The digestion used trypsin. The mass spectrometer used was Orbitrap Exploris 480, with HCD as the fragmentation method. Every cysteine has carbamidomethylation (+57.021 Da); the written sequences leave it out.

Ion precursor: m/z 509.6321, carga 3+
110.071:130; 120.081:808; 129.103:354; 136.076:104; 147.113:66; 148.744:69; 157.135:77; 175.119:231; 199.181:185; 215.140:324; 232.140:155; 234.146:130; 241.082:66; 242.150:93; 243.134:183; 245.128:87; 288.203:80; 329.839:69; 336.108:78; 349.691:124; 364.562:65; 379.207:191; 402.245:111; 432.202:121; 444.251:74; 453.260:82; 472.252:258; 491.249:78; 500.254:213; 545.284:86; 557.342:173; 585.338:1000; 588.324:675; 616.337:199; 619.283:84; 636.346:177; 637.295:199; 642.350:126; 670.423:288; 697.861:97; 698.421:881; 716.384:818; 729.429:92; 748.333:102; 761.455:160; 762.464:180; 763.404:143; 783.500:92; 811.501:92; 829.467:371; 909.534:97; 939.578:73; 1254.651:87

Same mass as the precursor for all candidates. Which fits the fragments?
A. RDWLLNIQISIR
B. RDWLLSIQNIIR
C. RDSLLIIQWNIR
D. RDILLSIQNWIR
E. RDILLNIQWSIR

C, which is RDSLLIIQWNIR.

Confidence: 0.99
Explained peaks: y1 = 175.119; y2 = 288.203; y3 = 402.245; y4 = 588.324; y5 = 716.384; y6 = 829.467; b4 = 472.252; b5 = 585.338; b6 = 698.421; b7 = 811.501; a5 = 557.342; a6 = 670.423; internal IQ = 242.150